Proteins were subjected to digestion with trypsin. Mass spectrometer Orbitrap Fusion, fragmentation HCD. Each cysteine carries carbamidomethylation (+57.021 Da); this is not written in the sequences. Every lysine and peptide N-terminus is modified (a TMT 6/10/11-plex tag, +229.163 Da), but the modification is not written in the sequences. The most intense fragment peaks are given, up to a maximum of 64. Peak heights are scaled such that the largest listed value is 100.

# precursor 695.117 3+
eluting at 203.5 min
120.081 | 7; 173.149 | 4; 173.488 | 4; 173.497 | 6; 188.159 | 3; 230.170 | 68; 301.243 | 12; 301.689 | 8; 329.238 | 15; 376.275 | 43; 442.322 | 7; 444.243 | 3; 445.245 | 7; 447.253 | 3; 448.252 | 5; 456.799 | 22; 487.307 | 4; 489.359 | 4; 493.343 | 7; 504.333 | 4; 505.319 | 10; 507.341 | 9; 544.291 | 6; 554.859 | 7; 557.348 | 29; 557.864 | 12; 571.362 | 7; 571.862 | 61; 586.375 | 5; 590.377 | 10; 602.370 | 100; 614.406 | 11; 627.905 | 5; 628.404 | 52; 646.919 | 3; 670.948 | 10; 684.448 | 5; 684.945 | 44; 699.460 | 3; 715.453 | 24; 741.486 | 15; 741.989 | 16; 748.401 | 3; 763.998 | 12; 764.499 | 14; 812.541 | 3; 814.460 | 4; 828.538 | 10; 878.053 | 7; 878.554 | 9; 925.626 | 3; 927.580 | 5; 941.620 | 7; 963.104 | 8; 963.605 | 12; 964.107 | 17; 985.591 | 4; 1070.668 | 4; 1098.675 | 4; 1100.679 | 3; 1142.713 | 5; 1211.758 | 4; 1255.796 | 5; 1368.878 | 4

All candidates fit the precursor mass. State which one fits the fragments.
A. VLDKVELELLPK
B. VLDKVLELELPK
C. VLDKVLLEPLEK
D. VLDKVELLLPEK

VLDKVELLLPEK, labeled D.

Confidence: very strong, 99%
Peak labels:
mz,ion
230.170,cleaved tag
301.243,a1
301.689,y3++
329.238,b1
376.275,y1
442.322,b2
487.307,y2-H2O
505.319,y2
507.341,b5++
557.348,b3
571.862,b6++
586.375,internal LDK
602.370,y3
628.404,b7++
684.945,b8++
699.460,internal KVEL
715.453,y4
741.486,b9++
741.989,b9++ iso1
763.998,y9++
764.499,y9++ iso1
828.538,y5
878.053,y11++
878.554,y11++ iso1
941.620,y6
1070.668,y7
1142.713,b6
1255.796,b7
1368.878,b8